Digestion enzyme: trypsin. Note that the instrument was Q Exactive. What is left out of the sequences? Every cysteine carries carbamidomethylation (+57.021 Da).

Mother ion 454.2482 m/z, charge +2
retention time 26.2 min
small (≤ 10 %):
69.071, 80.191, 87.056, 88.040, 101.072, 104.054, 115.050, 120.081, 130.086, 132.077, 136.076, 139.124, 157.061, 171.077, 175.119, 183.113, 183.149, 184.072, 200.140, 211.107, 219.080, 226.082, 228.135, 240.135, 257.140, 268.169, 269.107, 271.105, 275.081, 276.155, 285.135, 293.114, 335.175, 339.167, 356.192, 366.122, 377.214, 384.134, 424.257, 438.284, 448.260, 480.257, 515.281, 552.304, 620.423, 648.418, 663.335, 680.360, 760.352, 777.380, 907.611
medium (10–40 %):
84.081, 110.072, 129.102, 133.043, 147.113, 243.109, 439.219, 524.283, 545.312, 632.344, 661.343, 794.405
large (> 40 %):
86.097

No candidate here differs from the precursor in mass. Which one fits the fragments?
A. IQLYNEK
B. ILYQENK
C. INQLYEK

Final answer: C, INQLYEK.

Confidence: 99%
What each peak is: 147.11 is y1; 276.16 is y2; 439.22 is y3; 552.30 is y4; 680.36 is y5; 794.41 is y6; 228.14 is b2; 356.19 is b3; 632.34 is b5; 129.10 is y1-H2O; 130.09 is y1-NH3; 663.34 is y5-NH3; 777.38 is y6-NH3; 211.11 is b2-NH3; 339.17 is b3-NH3; 200.14 is a2; 243.11 is int NQ; 293.11 is int YE; 84.08 is imm K-NH3; 86.10 is imm L/I; 87.06 is imm N; 101.07 is imm Q; 136.08 is imm Y
Probably co-isolated: DMHFTTR [z=2] - 175.12 is y1; 377.21 is y3; 384.13 is b3; 524.28 is y4; 661.34 is y5